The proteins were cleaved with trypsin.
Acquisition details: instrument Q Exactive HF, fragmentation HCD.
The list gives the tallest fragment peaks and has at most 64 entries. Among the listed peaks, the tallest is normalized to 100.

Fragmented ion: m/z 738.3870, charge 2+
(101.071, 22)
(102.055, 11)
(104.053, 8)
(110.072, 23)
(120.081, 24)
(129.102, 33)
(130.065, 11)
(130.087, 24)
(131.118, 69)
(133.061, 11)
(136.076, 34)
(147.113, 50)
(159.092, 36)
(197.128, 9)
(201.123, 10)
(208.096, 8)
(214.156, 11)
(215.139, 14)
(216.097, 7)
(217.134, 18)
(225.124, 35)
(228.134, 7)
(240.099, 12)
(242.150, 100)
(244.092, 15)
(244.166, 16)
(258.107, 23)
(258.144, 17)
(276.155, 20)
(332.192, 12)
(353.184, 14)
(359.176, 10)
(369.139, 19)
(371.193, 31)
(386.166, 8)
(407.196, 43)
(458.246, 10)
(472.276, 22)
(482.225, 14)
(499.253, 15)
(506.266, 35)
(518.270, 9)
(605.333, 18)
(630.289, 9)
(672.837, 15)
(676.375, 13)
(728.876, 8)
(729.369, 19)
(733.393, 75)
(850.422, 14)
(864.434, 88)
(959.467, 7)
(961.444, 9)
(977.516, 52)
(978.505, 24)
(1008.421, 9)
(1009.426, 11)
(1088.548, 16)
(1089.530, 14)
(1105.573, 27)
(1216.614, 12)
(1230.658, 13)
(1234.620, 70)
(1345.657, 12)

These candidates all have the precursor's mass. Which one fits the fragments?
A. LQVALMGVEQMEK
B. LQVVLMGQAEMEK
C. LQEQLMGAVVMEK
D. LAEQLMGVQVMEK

Option C, LQEQLMGAVVMEK. Matched b and y ions stand at 5 for A, 5 for B, 14 for C and 5 for D.

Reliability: 0.99
Assigned peaks:
ion	m/z
b_2	242.15
y_8	864.43
y_7	733.39
y_11	1234.62
y_9	977.52
y_1	147.11
y_3	407.20
y_4	506.27
b_2-NH3	225.12
y_1-H2O	129.10
b_3	371.19
y_10	1105.57
y_1-NH3	130.09
int QE	258.11
imm. Q	101.07
y_2	276.16
y_5	605.33
y_2-H2O	258.14
y_10-NH3	1088.55
b_4	499.25
y_12-H2O(2+)	672.84
b_4-NH3	482.23
b_3-H2O	353.18
y_6	676.38
int QE-H2O	240.10
y_12-NH3	1345.66
y_11-H2O	1216.61
a_2	214.16
imm. E	102.06
int MGAV	359.18
int QEQ	386.17
imm. M	104.05
int GAV	228.13